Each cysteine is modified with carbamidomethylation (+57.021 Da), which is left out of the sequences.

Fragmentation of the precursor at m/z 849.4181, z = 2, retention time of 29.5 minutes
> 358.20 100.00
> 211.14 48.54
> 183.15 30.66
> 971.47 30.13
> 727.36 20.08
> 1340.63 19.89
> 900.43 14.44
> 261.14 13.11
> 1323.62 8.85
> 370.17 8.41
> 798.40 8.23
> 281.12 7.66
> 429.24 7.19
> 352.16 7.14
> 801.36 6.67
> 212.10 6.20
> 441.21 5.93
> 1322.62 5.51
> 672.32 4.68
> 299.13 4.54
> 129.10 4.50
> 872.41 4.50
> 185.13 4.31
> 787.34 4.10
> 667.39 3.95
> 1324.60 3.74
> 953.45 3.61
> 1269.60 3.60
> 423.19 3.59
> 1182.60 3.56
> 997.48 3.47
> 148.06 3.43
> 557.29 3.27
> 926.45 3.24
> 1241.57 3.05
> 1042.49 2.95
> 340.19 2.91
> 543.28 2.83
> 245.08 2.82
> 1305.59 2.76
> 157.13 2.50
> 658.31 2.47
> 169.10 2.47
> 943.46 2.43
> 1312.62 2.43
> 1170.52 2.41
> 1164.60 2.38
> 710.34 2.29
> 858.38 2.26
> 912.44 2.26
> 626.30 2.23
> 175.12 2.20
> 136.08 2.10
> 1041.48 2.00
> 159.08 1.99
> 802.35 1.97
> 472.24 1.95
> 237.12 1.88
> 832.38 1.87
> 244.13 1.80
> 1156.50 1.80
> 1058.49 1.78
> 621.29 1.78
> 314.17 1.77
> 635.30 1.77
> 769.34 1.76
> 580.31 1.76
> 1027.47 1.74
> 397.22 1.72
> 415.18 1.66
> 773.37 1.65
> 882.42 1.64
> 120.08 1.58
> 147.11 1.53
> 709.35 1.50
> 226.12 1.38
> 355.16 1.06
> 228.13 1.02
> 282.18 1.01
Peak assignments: y1 +E 148.06, y2 +L 261.14, y3 +P 358.20, y4 +A 429.24, y7 +PNS 727.36, y8 +A 798.40, b2 +LA 185.13, b3 +E 314.17, b5 +DK 557.29, b6 +D 672.32, b7 +E 801.36, b8 +V 900.43, b9 +A 971.47, b12 +PNS 1269.60, b12++ 635.30, b13 +A 1340.63, y3-H2O 340.19, y7-H2O 709.35, y7-NH3 710.34, b8-H2O 882.42, b9-H2O 953.45, b12-H2O++ 626.30, b13-H2O 1322.62, b13-NH3 1323.62, a2 157.13, a7 773.37, internal SA 159.08, internal AP 169.10, internal PL-CO 183.15, internal PL 211.14, internal PN 212.10, internal DK 244.13, internal ED 245.08, internal PNS-H2O 281.12, internal APL 282.18, internal PNS 299.13, internal APNS 370.17, internal DEVA 415.18, internal KDEV 472.24, internal PNSAPL 580.31
Best candidate: LAEDKDEVAPNSAPLE
Confidence in the match: secure
PTMs: none | Elemental formula: C72H116N18O29 | Error: +3.6 ppm | Share of listed intensity explained: 79% | Cleavages seen: 11 of 15 | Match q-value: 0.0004 | Precursor neutral mass: 1696.822 Da | Stretches of unproven order: L1-A2, D4-K5, P10-S12

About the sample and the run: Enzymatic digestion was performed using trypsin. Frag. method: HCD.